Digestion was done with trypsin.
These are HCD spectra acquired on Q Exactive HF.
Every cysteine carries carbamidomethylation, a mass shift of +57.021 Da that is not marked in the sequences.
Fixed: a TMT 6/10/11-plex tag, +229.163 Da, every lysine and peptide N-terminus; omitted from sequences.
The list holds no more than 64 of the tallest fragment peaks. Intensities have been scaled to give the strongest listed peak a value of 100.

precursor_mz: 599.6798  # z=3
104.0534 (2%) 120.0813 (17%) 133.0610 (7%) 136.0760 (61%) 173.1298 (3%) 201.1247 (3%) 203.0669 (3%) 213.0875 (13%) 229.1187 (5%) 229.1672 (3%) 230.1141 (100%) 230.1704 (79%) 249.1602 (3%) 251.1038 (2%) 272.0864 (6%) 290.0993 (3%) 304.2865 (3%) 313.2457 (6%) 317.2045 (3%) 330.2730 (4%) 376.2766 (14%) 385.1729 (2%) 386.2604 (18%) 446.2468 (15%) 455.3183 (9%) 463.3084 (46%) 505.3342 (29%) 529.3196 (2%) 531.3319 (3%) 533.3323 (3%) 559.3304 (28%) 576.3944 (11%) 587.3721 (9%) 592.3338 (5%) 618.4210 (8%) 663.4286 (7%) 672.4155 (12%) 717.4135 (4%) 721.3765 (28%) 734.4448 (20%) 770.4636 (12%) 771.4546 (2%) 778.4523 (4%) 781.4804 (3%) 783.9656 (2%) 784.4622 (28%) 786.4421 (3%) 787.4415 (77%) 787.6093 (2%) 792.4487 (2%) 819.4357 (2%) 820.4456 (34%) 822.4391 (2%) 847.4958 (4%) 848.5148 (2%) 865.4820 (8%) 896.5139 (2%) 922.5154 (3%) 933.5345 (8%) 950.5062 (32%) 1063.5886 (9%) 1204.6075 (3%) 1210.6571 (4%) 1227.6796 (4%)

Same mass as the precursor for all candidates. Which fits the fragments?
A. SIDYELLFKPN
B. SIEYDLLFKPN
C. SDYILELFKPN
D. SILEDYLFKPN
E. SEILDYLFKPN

Answer: E (SEILDYLFKPN). Matches among the b and y ions: 9 for A, 10 for B, 9 for C, 11 for D and 13 for E.

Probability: 0.99
Identified fragments: 230.1141 y2 | 230.1704 tag ion | 787.4415 b5 | 136.0760 Imm-Y | 950.5062 b6 | 505.3342 int(FK) | 559.3304 b3 | 784.4622 b9++ | 734.4448 y4 | 120.0813 Imm-F | 446.2468 b2 | 213.0875 y2-NH3 | 672.4155 b4 | 1063.5886 b7 | 455.3183 int(KP) | 587.3721 y3 | 618.4210 int(LFK) | 133.0610 y1 | 229.1187 int(LD) | 717.4135 y4-NH3 | 1210.6571 b8 | 781.4804 int(YLFK) | 531.3319 a3 | 317.2045 b1 | 922.5154 a6 | 201.1247 int(LD-CO)